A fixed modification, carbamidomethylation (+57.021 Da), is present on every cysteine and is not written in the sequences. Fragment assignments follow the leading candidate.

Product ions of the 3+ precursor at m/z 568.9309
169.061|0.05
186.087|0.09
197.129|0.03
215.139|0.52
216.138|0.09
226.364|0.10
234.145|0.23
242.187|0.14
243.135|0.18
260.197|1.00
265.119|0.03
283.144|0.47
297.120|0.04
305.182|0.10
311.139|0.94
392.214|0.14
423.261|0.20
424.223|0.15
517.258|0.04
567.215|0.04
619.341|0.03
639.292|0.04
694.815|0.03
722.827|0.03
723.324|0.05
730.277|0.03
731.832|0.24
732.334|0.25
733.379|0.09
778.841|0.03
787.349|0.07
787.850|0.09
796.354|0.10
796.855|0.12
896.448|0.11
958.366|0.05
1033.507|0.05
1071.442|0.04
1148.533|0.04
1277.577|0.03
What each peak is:
* 234.15 = y2 +SK
* 305.18 = y3 +A
* 392.21 = y4 +S
* 619.34 = y6 +NL
* 733.38 = y7 +N
* 896.45 = y8 +Y
* 1033.51 = y9 +H
* 517.26 = y9(2+)
* 1148.53 = y10 +D
* 1277.58 = y11 +E
* 639.29 = y11(2+)
* 731.83 = y13(2+) +GQ
* 796.35 = y14(2+) +E
* 243.14 = b2 +LE
* 694.82 = y12-NH3(2+)
* 722.83 = y13-H2O(2+)
* 723.32 = y13-NH3(2+)
* 787.35 = y14-H2O(2+)
* 215.14 = a2
* 732.33 = y13(2+)+i
* 787.85 = y14-H2O(2+)+i
* 796.86 = y14(2+)+i
ID: LEGQEDHYNNLSASK, probability 99%
Molecular formula: C71H109N21O28 | Calculated mass: 1703.7751 Da | Mass error: -2.5 ppm | Intensity explained: 42% | Bonds covered: 11 of 14 | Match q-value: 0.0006 | Species: Homo sapiens | Measured neutral mass: 1703.771 Da | Cleavage: one end was not made by the enzyme

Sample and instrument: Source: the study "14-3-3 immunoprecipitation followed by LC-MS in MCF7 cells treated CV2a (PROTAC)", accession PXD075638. The origin of the sample is Homo sapiens. Conditions of this sample: strain: MCF7; material: cells; extract: pan-14-3-3 immunoprecipitation. The peptides result from digestion with trypsin. Spectra were recorded on Orbitrap Exploris 480 using HCD fragmentation.